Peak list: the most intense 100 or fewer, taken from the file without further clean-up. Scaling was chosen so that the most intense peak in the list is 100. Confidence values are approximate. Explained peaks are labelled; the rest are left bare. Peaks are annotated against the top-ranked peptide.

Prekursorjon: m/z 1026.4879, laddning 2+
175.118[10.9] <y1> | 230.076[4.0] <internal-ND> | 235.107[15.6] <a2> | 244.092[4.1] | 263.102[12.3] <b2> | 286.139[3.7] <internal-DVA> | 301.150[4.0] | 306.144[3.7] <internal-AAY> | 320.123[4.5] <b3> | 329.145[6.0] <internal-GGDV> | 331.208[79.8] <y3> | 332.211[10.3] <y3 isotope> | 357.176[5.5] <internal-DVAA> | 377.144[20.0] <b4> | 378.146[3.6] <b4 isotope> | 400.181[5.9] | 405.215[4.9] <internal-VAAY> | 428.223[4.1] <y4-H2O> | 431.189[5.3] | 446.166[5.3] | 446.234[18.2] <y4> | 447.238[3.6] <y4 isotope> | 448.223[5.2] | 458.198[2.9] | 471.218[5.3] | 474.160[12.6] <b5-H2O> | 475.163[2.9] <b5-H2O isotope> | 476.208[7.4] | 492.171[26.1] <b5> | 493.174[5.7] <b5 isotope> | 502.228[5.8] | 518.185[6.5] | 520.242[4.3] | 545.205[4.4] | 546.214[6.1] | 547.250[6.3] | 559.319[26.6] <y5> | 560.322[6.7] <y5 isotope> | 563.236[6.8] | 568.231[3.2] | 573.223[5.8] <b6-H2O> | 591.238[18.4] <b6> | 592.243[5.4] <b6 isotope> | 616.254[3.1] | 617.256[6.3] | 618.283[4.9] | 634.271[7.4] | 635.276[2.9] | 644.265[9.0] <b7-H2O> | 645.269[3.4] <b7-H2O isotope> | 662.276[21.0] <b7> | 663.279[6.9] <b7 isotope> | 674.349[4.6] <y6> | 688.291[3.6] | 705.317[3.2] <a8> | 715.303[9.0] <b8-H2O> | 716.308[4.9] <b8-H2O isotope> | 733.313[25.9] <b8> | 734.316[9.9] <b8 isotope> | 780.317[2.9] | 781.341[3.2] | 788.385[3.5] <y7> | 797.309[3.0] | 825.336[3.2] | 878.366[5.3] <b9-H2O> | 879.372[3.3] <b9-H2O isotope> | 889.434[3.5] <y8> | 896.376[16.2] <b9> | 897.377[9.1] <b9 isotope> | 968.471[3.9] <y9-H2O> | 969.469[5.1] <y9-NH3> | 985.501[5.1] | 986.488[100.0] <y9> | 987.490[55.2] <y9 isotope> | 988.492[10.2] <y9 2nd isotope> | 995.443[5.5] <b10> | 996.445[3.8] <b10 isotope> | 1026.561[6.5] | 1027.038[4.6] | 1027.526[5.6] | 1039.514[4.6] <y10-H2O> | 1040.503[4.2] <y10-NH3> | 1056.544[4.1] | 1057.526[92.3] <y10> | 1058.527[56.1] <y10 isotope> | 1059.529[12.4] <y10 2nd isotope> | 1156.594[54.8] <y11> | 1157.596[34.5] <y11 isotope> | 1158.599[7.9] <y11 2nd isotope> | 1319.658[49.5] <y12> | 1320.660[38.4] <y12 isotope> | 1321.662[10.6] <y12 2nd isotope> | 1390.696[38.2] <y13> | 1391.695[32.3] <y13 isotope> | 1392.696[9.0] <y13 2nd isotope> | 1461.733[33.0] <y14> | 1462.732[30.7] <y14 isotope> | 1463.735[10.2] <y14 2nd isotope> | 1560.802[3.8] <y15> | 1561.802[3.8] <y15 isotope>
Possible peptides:
1. DFGGDVAAYVAPTNDLN(+0.98)GVR (very high)
Explained intensity: 88% | Backbone bonds with an ion: 17 of 19 | Order not shown by the fragments: D1-F2, G18-V19

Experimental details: Species listed for the study: Homo sapiens and Mus musculus. Proteins were cut into peptides with trypsin. The spectra were recorded on Q Exactive.